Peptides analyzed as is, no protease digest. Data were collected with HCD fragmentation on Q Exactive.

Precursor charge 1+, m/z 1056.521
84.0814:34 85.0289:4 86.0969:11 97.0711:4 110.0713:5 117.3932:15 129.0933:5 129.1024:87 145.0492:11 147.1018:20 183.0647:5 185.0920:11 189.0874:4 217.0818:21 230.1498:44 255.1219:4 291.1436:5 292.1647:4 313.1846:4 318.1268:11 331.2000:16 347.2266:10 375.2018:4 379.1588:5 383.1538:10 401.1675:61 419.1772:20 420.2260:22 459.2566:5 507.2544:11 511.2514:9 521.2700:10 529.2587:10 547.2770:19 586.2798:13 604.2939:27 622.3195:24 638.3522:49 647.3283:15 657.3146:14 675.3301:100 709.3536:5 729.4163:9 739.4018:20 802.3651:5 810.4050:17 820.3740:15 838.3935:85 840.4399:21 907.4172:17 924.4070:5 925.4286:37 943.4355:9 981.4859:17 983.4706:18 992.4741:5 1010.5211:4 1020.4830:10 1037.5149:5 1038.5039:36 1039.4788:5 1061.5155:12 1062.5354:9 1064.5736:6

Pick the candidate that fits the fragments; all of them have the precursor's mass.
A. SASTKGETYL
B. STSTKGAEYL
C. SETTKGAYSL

C, i.e. SETTKGAYSL. Count of matched b and y ions: 1 for A, 2 for B and 11 for C.

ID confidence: confident, 99%
Fragment ions:
* 84.08 = immonium K-NH3
* 86.10 = immonium L/I
* 189.09 = a2
* 217.08 = b2
* 230.15 = int. TK
* 313.18 = int. TTK-H2O
* 318.13 = b3
* 331.20 = int. TTK
* 379.16 = int. GAYS
* 419.18 = b4
* 420.23 = int. KGAY
* 529.26 = b5-H2O
* 547.28 = b5
* 586.28 = b6-H2O
* 604.29 = b6
* 638.35 = y6
* 657.31 = b7-H2O
* 675.33 = b7
* 739.40 = y7
* 820.37 = b8-H2O
* 838.39 = b8
* 840.44 = y8
* 907.42 = b9-H2O
* 925.43 = b9
* 1038.50 = parent-H2O
* 1039.48 = parent-NH3